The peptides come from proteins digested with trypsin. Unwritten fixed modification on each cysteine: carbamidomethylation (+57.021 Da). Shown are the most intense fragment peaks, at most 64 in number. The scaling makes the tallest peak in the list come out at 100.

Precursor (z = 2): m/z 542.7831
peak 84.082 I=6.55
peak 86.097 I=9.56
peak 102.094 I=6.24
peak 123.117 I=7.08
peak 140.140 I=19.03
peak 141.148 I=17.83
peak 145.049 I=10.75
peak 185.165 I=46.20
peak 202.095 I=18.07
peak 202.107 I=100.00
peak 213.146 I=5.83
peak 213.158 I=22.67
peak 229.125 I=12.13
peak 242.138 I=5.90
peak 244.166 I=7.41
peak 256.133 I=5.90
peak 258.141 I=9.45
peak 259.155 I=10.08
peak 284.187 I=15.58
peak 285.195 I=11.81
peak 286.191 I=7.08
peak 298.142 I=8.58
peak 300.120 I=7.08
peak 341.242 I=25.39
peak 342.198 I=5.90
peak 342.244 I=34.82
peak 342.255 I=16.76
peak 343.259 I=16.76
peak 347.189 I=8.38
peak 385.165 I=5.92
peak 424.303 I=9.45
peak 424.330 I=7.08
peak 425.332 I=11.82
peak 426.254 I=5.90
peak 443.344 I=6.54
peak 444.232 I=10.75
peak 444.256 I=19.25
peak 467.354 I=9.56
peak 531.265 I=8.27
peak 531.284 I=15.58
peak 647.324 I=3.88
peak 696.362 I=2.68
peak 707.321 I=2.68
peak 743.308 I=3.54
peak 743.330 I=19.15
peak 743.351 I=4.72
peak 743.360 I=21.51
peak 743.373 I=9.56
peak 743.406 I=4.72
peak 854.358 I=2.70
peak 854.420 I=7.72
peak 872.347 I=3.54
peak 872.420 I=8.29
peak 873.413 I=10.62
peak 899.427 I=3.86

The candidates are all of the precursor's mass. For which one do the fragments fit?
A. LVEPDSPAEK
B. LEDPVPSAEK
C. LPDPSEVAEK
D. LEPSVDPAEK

LVEPDSPAEK, candidate A. Per candidate, the matched b and y ions number 7 for A, 2 for B, 1 for C and 2 for D.

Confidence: very high
Peak identities: 347.189 y3, 444.256 y4, 531.284 y5, 743.360 y7, 872.420 y8, 213.158 b2, 342.198 b3, 258.141 y2-H2O, 854.420 y8-H2O, 185.165 a2, 256.133 int. SPA, 298.142 int. PAE, 300.120 int. PDS, 84.082 imm. K-NH3, 86.097 imm. L/I